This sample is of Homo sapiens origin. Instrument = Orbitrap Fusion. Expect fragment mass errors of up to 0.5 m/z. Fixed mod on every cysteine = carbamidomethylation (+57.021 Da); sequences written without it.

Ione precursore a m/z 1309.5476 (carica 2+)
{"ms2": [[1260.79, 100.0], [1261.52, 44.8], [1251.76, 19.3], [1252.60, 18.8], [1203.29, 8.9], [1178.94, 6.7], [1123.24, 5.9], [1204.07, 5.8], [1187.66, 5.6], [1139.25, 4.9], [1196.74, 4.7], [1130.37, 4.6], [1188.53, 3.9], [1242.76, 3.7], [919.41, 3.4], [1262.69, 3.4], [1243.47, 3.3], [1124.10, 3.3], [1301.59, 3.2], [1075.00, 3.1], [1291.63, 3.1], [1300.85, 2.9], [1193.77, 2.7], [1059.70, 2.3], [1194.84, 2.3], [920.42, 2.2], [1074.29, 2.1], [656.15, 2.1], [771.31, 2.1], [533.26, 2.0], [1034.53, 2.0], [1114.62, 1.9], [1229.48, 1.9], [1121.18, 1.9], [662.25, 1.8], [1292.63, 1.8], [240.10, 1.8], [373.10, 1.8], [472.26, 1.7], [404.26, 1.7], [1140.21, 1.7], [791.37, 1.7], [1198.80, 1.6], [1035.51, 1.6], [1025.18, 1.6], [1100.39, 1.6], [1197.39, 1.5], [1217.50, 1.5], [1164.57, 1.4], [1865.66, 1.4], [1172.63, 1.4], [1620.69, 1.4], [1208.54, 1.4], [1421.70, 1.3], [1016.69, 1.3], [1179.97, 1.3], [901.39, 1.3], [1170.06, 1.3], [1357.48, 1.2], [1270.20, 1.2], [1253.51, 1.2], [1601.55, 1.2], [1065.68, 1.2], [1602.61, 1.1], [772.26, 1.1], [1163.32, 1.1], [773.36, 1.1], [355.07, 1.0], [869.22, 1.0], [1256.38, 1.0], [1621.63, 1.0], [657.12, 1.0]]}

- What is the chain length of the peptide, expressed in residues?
  Residues: 21.

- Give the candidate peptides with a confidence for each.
  1. DKEVS[Phospho]DDEAEEKEDKEEEKEK (0.99)

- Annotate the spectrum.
  1260.79 precursor-98(2+)
1251.76 y20(2+)
1203.29 y20-98(2+)
1178.94 y19-18(2+)
1187.66 b20-98(2+)
1139.25 y19-98(2+)
919.41 y7
1291.63 y10
920.42 y7+i
656.15 b6-98
771.31 b7-98
533.26 y4
1229.48 b11-98
1292.63 y10+i
1100.39 b10-98
1357.48 b12-98
1601.55 b14-98
772.26 b7-98+i
657.12 b6-98+i

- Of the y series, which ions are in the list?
  y4, y7, y10 and y20.

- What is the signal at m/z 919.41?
  m/z 919.41: y7, the last 7 residues (KEEEKEK), charge 1+.

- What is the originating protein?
  Heat shock protein HSP 90-alpha (HSP90AA1, P07900), residues 227 to 247.